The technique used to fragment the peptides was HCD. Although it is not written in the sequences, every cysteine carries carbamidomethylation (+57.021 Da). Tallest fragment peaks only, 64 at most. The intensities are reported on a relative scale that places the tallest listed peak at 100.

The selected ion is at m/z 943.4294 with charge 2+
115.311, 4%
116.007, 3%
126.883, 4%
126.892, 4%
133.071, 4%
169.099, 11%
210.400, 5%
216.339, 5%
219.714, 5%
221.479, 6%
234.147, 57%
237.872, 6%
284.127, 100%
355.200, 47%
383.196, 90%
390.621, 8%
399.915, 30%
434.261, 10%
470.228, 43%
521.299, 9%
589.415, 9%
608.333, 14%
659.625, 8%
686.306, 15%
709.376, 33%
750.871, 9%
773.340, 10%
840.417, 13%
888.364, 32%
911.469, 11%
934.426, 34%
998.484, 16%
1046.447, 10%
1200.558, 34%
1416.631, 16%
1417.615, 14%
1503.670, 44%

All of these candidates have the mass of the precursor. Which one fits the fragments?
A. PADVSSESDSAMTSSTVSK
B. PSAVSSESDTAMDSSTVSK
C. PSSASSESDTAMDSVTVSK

Best fit: A

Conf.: 0.99
Peaks accounted for: 284.127 is b3 | 383.196 is b4 | 234.147 is y2 | 355.200 is a4 | 1503.670 is y15 | 470.228 is b5 | 934.426 is parent-H2O++ | 1200.558 is y12 | 709.376 is y7 | 888.364 is b9 | 998.484 is y10 | 1416.631 is y14 | 686.306 is b7 | 608.333 is y6 | 840.417 is y8 | 169.099 is b2 | 911.469 is y9 | 773.340 is b8 | 434.261 is y4 | 1046.447 is b11 | 521.299 is y5